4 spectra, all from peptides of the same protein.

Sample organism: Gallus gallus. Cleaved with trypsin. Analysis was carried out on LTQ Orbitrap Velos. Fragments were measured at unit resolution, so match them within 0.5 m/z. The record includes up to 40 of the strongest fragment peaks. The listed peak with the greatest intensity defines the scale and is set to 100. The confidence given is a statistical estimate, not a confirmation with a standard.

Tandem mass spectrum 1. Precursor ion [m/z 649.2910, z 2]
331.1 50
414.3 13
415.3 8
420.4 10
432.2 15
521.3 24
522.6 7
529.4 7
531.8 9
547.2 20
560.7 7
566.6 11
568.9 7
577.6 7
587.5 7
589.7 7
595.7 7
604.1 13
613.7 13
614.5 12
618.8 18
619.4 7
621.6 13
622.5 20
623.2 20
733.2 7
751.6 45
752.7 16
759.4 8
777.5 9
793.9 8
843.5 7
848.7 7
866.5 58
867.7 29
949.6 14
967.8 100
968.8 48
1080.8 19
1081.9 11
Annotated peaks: {"b3": 331.1, "b4-H2O": 414.3, "y3": 420.4, "b4": 432.2, "y4": 521.3, "b5-H2O": 529.4, "b5": 547.2, "y6": 751.6, "y6+i": 752.7, "b7-H2O": 759.4, "b7": 777.5, "y7-H2O": 848.7, "y7": 866.5, "y7+i": 867.7, "y8-H2O": 949.6, "y8": 967.8, "y8+i": 968.8, "y9": 1080.8, "y9+i": 1081.9}
Match: C[+57.0215]GLTDTETC[+57.0215]LK
Confidence: 99%

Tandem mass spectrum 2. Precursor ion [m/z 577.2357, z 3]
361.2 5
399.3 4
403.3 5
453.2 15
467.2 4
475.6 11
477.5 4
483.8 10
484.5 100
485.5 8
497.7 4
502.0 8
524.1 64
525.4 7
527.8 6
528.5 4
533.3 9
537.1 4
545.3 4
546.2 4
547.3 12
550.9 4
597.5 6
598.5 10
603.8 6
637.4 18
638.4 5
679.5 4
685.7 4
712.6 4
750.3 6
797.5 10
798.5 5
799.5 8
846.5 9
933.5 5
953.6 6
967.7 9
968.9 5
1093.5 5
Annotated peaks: {"y3": 361.2, "y6(2+)": 399.3, "b7(2+)": 467.2, "y11(3+)": 484.5, "y4": 524.1, "b4": 545.3, "b8(2+)": 547.3, "b9(2+)": 603.8, "y5": 637.4, "y5+i": 638.4, "y6": 797.5, "y6+i": 798.5, "b7": 933.5, "b8": 1093.5}
Match: YDEHEC[+57.0215]VC[+57.0215]IYEGR
Confidence: 99%

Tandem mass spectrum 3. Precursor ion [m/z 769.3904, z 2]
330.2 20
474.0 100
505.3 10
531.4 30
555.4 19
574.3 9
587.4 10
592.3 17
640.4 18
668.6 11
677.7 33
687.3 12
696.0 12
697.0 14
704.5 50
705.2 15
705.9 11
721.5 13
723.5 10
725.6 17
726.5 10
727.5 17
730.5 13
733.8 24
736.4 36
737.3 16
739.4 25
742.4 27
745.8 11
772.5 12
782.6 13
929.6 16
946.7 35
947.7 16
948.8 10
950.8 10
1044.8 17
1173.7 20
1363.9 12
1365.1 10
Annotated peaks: {"b3-H2O": 330.2, "y7(2+)": 474.0, "y8(2+)": 531.4, "y4-NH3": 555.4, "b5-H2O": 574.3, "b5": 592.3, "y5-NH3 or y10-H2O(2+)": 668.6, "y10(2+)": 677.7, "b6-H2O": 721.5, "b6": 739.4, "y6-NH3": 782.6, "y7-NH3": 929.6, "y7": 946.7, "y7+i": 947.7, "y9-NH3": 1173.7, "b11": 1363.9}
Match: SPYEDFNIQIRR
Confidence: 99%

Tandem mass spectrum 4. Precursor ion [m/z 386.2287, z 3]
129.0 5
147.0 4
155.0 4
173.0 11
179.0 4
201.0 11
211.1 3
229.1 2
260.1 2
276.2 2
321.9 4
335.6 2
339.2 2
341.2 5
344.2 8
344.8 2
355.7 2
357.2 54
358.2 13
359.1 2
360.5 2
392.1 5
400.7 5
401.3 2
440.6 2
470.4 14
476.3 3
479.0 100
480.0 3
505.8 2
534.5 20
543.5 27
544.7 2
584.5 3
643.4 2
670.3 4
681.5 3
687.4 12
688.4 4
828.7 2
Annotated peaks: {"y1": 147.0, "a2": 173.0, "b2": 201.0, "y3-H2O": 339.2, "y6(2+)": 341.2, "b6(2+)": 344.2, "y3": 357.2, "y3+i": 358.2, "b7(2+)": 400.7, "y4": 470.4, "b4": 476.3, "y8(2+)": 479.0, "b9(2+)": 505.8, "y9-H2O(2+)": 534.5, "y9(2+)": 543.5, "y5": 584.5, "b6-NH3": 670.3, "y6": 681.5, "b6": 687.4, "b6+i": 688.4}
Match: AEKFPNIPLK
Confidence: 99%

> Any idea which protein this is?
VWFD domain-containing protein (MUC5ACL, A0A8V0ZTK4).